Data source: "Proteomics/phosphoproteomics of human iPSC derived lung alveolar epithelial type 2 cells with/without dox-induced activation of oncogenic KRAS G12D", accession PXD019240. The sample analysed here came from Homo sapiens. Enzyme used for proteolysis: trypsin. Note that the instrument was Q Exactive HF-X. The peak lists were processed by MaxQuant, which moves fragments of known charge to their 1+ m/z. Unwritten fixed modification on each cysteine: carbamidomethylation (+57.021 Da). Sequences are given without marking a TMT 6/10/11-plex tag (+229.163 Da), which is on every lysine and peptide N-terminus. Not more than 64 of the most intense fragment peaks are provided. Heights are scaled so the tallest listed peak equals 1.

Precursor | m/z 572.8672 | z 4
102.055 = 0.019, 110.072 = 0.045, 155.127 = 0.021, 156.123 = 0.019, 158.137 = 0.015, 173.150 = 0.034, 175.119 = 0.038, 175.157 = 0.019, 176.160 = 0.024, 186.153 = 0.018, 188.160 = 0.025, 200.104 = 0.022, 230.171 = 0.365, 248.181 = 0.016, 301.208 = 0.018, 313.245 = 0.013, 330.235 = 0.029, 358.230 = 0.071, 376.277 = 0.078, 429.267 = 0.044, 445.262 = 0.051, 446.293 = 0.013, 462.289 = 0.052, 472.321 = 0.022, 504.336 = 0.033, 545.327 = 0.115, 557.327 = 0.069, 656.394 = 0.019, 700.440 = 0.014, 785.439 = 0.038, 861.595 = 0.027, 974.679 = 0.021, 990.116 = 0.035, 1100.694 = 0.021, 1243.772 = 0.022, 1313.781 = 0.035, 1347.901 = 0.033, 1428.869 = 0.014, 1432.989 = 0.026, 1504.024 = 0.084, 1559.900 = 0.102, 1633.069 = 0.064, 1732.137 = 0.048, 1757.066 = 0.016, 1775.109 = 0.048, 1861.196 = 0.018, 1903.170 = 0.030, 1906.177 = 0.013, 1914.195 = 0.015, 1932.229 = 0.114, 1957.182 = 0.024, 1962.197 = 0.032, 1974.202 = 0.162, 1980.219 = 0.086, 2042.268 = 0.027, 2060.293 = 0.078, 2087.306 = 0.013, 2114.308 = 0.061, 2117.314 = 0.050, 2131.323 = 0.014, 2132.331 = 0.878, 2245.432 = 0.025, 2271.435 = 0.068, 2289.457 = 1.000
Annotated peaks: [(102.055, "Imm-E"), (230.171, "intact tag"), (330.235, "a1"), (358.230, "b1"), (376.277, "y1"), (429.267, "b2"), (504.336, "y2"), (557.327, "b3"), (656.394, "b4"), (785.439, "b5"), (861.595, "y3"), (974.679, "y4"), (1432.989, "y6"), (1504.024, "y7"), (1633.069, "y8"), (1732.137, "y9"), (1914.195, "y11-NH3")]
Call: QAQVEATKLKQK [90%]
Mods: only the fixed ones; Calculated mass: 2287.4399 Da; Precursor mass error: -0.1 ppm; Cleavages seen: 10 of 11; Source protein: Presequence protease, mitochondrial (PITRM1, Q5JRX3); Position in protein: 514-525